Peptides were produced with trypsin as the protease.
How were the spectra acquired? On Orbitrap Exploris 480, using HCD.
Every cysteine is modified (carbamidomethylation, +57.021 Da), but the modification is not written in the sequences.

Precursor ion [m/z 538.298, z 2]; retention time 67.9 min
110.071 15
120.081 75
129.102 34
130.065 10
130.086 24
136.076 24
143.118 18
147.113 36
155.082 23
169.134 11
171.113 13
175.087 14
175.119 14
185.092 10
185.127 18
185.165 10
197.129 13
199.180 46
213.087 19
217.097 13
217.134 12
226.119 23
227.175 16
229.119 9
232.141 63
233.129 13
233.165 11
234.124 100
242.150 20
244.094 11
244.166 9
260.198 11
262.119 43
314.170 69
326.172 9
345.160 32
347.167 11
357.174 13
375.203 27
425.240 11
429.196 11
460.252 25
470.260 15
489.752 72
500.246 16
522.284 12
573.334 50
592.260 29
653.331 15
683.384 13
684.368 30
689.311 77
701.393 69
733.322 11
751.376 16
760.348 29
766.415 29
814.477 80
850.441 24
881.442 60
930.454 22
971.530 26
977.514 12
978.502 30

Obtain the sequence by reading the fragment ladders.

Precursor (2+) at m/z 538.298: neutral mass 1074.581 Da.

Reading from the C-terminal end, the y series starts at water plus a proton (19.018):
y1 175.119: +156.101 = R
y2 232.141: +57.022 = G
y3 347.167: +115.026 = D
y4 460.252: +113.085 = L/I
y5 573.334: +113.082 = L/I
y6 701.393: +128.059 = Q
y7 814.477: +113.084 = L/I
Going from the last y ion to the whole peptide (MH+): 261.11 = a gap that may be F + N (this step gives no order)

b ions in order from the N-terminus, measured from a proton (1.007):
b2 262.119: +261.112 = a gap that may be F + N (this step gives no order)
b3 375.203: +113.084 = L/I

What the steps support is [261.112]LQLLDGR; they leave the rest open. I and L are not distinguished.

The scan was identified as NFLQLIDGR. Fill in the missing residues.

NF weighs 261.111, for the gap of 261.112.
Peptide mass: 1074.582 Da (calculated).

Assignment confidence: secure
Assignments:
* 175.12 = y1
* 232.14 = y2
* 347.17 = y3
* 460.25 = y4
* 573.33 = y5
* 701.39 = y6
* 814.48 = y7
* 262.12 = b2
* 375.20 = b3
* 683.38 = y6-H2O
* 684.37 = y6-NH3
* 234.12 = a2
* 470.26 = int. QLID
* 120.08 = imm. F